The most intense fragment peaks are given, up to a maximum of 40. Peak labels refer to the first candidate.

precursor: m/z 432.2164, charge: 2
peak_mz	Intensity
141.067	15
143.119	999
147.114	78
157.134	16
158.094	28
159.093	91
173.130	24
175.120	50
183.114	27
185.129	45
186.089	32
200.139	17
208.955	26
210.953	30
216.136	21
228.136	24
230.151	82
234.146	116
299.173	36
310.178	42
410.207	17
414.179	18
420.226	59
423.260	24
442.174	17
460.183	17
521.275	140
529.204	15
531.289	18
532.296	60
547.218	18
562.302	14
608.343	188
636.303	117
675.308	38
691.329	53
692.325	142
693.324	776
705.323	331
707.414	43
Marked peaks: 147.11 y(1); 234.15 y(2); 420.23 y(3); 521.28 y(4); 636.30 y(5); 693.32 y(6); 228.14 b(2); 216.14 y(2)-H2O; 675.31 y(6)-H2O; 143.12 a(1); 200.14 a(2); 460.18 internal-GDTW; 159.09 immonium W
Peptide matches:
1. (cam)-IGDTWSK (confidence 0.85)
Modified residues: carbamidomethylation on the N-terminus
Chemical formula: C38H58N10O13
Calculated mass: 862.4185 Da
Mass error: -0.3 ppm
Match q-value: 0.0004
Protein match: Fibronectin (FN1, P02751)
Location: 242-248
Species: Homo sapiens
Order not shown by the fragments: none

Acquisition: The sample analysed here came from Homo sapiens. Sample details: material: laser-microdissected glomeruli (FFPE kidney biopsy); clinical group: dense deposit disease. The digest was prepared with trypsin.